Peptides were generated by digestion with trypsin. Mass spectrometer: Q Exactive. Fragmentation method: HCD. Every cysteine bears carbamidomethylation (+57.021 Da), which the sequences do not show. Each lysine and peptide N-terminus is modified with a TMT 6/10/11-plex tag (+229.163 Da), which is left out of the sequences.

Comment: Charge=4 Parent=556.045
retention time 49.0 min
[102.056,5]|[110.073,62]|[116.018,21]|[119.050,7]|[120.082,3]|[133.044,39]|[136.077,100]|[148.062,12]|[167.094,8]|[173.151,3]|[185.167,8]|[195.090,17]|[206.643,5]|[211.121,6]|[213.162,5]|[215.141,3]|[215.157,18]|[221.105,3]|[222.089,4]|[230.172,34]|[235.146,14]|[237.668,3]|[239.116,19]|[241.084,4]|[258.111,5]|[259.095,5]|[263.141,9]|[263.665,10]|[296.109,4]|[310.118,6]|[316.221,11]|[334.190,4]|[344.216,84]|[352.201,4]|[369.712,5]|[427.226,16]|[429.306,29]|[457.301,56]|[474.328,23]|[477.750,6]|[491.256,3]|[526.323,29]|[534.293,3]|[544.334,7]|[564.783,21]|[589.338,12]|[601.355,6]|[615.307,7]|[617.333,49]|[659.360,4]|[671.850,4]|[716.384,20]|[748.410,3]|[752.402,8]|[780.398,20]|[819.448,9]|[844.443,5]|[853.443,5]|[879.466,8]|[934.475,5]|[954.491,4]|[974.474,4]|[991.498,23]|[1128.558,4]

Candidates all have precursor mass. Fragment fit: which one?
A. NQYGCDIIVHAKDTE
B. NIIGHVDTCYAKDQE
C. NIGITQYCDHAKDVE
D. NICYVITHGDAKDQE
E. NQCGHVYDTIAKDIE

Answer: D, NICYVITHGDAKDQE. Tally of matched b and y ions: 2 for A, 5 for B, 3 for C, 14 for D and 2 for E.

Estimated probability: 0.99
Ions assigned: 102.056: Imm-E | 110.073: Imm-H | 133.044: Imm-C(cam) | 136.077: Imm-Y | 148.062: y(1) | 167.094: int(HG-CO) | 185.167: int(VI-CO) | 195.090: int(HG) | 211.121: int(TH-CO) | 213.162: int(VI) | 215.141: int(IT) | 221.105: int(TH-H2O) | 230.172: cleaved tag | 235.146: int(YV-CO) | 239.116: int(TH) | 258.111: y(2)-H2O | 259.095: y(2)-NH3 | 263.141: int(YV) | 310.118: int(HGD) | 316.221: a(1) | 334.190: int(ITH-H2O) | 344.216: b(1) | 352.201: int(ITH) | 429.306: a(2) | 457.301: b(2) | 544.334: int(DAK) | 564.783: y(8)++ | 589.338: a(3) | 601.355: int(KDQ) | 615.307: y(9)++ | 617.333: b(3) | 659.360: int(DAKD) | 671.850: y(10)++ | 748.410: y(4) | 752.402: a(4) | 780.398: b(4) | 819.448: y(5) | 879.466: b(5) | 934.475: y(6) | 974.474: y(7)-NH3 | 991.498: y(7) | 1128.558: y(8)